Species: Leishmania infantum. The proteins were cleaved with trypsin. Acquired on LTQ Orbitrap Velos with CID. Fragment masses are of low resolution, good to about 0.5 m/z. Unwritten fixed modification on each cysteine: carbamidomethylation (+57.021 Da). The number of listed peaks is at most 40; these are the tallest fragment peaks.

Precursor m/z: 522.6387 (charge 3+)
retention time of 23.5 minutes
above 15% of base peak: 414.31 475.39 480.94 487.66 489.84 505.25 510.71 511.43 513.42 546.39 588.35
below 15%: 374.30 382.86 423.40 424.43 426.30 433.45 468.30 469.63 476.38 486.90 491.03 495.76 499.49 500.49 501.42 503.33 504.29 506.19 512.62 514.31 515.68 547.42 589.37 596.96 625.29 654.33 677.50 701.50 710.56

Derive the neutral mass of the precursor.
Mass (neutral) 1564.894 Da, computed as (m/z − 1.00728) × 3.

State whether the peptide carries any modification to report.
None.

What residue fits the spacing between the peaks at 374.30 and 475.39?
It works out to 101.09, which fits threonine (T) (residue mass 101.05).

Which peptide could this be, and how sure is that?
KHGAPSVSTILTNIK 99%

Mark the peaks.
b10++ 489.84
b11++ 546.39
y5+ 588.35
b10-H2O++ 480.94
y4+ 475.39
b12++ 596.96
b9++ 433.45
y6+ 701.50
y5+ 13C 589.37
y4+ 13C 476.38
b8++ 382.86
b7+ 677.50
y3+ 374.30

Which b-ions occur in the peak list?
b7, b8, b9, b10, b11 and b12.

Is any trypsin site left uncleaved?
Total missed: 1 (after K1).

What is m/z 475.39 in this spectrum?
The annotation at m/z 475.39 is y4+, which stands for the last 4 residues (TNIK), charge 1+.